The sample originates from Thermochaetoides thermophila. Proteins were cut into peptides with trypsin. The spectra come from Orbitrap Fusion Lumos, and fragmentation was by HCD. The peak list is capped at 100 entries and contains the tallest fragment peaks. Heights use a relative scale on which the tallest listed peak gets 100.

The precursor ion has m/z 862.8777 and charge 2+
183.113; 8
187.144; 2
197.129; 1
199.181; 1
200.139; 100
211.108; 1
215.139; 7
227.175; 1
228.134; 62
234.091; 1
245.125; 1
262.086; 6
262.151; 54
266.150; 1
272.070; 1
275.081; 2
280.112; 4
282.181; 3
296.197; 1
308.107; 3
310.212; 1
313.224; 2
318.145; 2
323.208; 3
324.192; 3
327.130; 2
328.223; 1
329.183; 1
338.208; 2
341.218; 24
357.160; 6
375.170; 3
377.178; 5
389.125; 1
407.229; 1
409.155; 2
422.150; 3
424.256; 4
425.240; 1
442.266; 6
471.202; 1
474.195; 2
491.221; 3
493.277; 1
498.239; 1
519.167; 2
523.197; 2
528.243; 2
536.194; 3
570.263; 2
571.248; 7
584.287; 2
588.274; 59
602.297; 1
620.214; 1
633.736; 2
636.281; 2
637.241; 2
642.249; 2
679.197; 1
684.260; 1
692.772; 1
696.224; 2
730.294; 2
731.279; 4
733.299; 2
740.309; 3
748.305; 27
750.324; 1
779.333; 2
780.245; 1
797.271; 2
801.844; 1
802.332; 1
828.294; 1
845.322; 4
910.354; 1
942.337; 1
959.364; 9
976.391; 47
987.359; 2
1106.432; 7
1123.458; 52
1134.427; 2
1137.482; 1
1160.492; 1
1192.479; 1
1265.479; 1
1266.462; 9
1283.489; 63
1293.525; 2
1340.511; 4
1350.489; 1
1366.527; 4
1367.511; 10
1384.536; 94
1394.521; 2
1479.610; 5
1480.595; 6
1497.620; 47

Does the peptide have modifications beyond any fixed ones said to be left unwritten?
Yes. The peptide carries the following: carbamidomethylation on C5 and carbamidomethylation on C9.

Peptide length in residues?
Its length is 14 residues.

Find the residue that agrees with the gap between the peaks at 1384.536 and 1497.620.
The residue matching the gap of 113.084 is leucine or isoleucine (L/I), residue mass 113.084.

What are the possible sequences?
* NILTC[+57.0215]FNNC[+57.0215]PNDSR (high, 99%)

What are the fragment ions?
  187.144 internal LT-CO
  197.129 internal LT-H2O
  199.181 internal IL-CO
  200.139 a2
  211.108 b2-NH3
  215.139 internal LT
  227.175 internal IL
  228.134 b2
  234.091 internal TC[+57.0215]-CO
  245.125 y2-NH3
  262.086 internal TC[+57.0215]
  262.151 y2
  275.081 internal NC[+57.0215]
  280.112 internal C[+57.0215]F-CO
  308.107 internal C[+57.0215]F
  310.212 internal ILT-H2O
  313.224 a3
  323.208 b3-H2O
  324.192 b3-NH3
  327.130 internal PND
  328.223 internal ILT
  341.218 b3
  357.160 internal LTC[+57.0215]-H2O
  375.170 internal LTC[+57.0215]
  377.178 y3
  389.125 internal NNC[+57.0215]
  409.155 internal TC[+57.0215]F
  422.150 internal C[+57.0215]FN
  424.256 b4-H2O
  425.240 b4-NH3
  442.266 b4
  474.195 y4-NH3
  491.221 y4
  523.197 internal TC[+57.0215]FN
  536.194 internal C[+57.0215]FNN
  570.263 y5-H2O
  571.248 y5-NH3
  584.287 b5-H2O
  588.274 y5
  602.297 b5
  633.736 y10-NH3(2+)
  642.249 y10(2+)
  684.260 y11-NH3(2+)
  692.772 y11(2+)
  730.294 y6-H2O
  731.279 y6-NH3
  740.309 y12-H2O(2+)
  748.305 y6
  845.322 y7-NH3
  959.364 y8-NH3
  976.391 y8
  1106.432 y9-NH3
  1123.458 y9
  1137.482 b9
  1265.479 y10-H2O
  1266.462 y10-NH3
  1283.489 y10
  1366.527 y11-H2O
  1367.511 y11-NH3
  1384.536 y11
  1479.610 y12-H2O
  1480.595 y12-NH3
  1497.620 y12

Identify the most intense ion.
The annotation at m/z 200.139 is a2, which stands for the first 2 residues (NI), charge 1+, minus CO.